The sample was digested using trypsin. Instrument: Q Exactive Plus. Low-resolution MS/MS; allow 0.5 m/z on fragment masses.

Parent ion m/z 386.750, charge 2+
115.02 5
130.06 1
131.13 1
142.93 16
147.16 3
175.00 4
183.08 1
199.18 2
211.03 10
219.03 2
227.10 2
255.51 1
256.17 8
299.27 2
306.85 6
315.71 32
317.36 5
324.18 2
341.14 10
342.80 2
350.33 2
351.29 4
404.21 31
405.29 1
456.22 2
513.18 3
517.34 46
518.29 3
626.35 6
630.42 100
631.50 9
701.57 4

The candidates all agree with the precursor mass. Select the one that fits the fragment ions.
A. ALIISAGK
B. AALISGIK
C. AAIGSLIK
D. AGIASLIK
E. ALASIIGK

Choice B (AALISGIK). Matched b and y ions by option: 4 for A, 13 for B, 10 for C, 5 for D and 9 for E.

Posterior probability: 99%
Fragment matches: [(115.02, "a2"), (142.93, "b2"), (147.16, "y1"), (256.17, "b3"), (299.27, "y3-H2O"), (306.85, "y6-H2O++"), (315.71, "y6++"), (317.36, "y3"), (404.21, "y4"), (405.29, "y4 isotope"), (513.18, "b6"), (517.34, "y5"), (518.29, "y5 isotope"), (626.35, "b7"), (630.42, "y6"), (631.50, "y6 isotope"), (701.57, "y7")]